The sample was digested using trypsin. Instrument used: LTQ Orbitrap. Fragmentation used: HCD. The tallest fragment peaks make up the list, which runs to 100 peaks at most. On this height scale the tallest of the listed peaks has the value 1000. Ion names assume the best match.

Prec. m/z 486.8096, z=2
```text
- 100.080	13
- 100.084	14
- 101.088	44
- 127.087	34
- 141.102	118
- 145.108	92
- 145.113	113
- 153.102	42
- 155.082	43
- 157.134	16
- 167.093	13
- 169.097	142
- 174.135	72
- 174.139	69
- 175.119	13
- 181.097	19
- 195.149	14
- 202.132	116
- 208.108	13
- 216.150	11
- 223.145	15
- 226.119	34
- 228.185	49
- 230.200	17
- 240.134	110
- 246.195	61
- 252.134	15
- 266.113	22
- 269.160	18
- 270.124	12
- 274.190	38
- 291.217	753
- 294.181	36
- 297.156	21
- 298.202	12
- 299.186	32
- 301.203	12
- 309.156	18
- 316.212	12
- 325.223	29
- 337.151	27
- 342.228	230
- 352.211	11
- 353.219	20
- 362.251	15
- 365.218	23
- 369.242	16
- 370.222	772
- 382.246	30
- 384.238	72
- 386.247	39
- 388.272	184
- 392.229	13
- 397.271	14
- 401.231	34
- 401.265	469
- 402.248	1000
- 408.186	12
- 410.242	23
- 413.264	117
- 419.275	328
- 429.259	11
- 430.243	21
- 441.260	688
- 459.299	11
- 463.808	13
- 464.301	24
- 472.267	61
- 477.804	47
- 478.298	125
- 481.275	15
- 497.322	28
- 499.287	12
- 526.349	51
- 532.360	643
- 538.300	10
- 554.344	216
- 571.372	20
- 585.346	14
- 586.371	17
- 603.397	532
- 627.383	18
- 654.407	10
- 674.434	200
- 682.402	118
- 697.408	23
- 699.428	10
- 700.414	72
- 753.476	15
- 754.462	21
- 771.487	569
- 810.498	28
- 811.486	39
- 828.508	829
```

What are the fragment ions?
y1	291.217
y2	419.275
y3	532.360
y4	603.397
y5	674.434
y6	771.487
y6(2+)	386.247
b1	202.132
b2	299.186
b3	370.222
b4	441.260
b5	554.344
b6	682.402
y1-NH3	274.190
y2-H2O	401.265
y2-NH3	402.248
y4-NH3	586.371
y6-NH3	754.462
b3-H2O	352.211
a1	174.135
a3	342.228
a4	413.264
a5	526.349
a6	654.407
p-H2O(2+)	477.804
p-NH3(2+)	478.298
int PA-CO	141.102
int PA	169.097
int PAA	240.134
int PAAI	353.219
int PAAIQ	481.275
intact tag	145.108

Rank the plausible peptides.
[iTRAQ4plex]-GPAAIQK[iTRAQ4plex]
Confidence: 0.99
Next best: nothing close

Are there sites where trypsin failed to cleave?
It has none.

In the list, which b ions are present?
b1, b2, b3, b4, b5 and b6.

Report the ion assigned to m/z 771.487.
The m/z 771.487 peak is y6, meaning the last 6 residues (PAAIQK), charge 1+.